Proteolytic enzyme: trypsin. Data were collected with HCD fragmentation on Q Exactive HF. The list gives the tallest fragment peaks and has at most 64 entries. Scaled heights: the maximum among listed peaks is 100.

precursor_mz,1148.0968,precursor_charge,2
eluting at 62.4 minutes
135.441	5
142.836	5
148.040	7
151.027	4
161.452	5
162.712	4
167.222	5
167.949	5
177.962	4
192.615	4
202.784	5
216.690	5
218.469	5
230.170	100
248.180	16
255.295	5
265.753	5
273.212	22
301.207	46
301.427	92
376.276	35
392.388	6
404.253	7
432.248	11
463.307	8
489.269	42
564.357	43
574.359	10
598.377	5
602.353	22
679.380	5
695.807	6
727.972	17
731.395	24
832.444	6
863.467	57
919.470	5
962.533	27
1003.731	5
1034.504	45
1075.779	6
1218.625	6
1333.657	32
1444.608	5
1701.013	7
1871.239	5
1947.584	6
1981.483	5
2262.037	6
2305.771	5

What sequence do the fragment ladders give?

Precursor m/z 1148.0968 at 2+ works out to 2294.179 Da neutral mass.

In the y series, reading runs from the C-terminus and begins at water plus a proton (19.018):
y1 376.276: +357.258 = K(+229.16)
y2 463.307: +87.031 = S
y3 564.357: +101.050 = T
y4 679.380: +115.023 = D
y6 863.467: +184.087 = a gap that could be P + S
y7 962.533: +99.066 = V
Last y ion to whole peptide (MH+): 1332.65 = an unresolved gap

b-ion series, N-terminus onward, starting at 1.007 (a proton):
b1 301.207: +300.200 = A with the terminal +229.16
b2 432.248: +131.041 = M
b3 489.269: +57.021 = G
b4 602.353: +113.084 = L/I
b5 731.395: +129.042 = E
b6 832.444: +101.049 = T
b7 919.470: +87.026 = S
b8 1034.504: +115.034 = D
b10 1218.625: +184.121 = a gap that could be A + L/I
b11 1333.657: +115.032 = D

Result: [TMT6plex]-AMGLETSD[184.121 Da]DV[184.087 Da]DTSK[TMT6plex], incomplete where a mass is shown. L = Leu or Ile.

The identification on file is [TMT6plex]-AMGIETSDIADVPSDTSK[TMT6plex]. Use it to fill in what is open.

- IA: calculated 184.121, observed 184.121
- PS: calculated 184.085, observed 184.087
Its calculated mass is 2294.172 Da, and the precursor gives 2294.179.

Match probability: 99%
Peak annotations: whole tag (230.170), a1 (273.212), b1 (301.207), y1 (376.276), a2 (404.253), b2 (432.248), y2 (463.307), b3 (489.269), y3 (564.357), a4 (574.359), b4 (602.353), y4 (679.380), b5 (731.395), b6 (832.444), y6 (863.467), b7 (919.470), y7 (962.533), b8 (1034.504), b10 (1218.625), b11 (1333.657)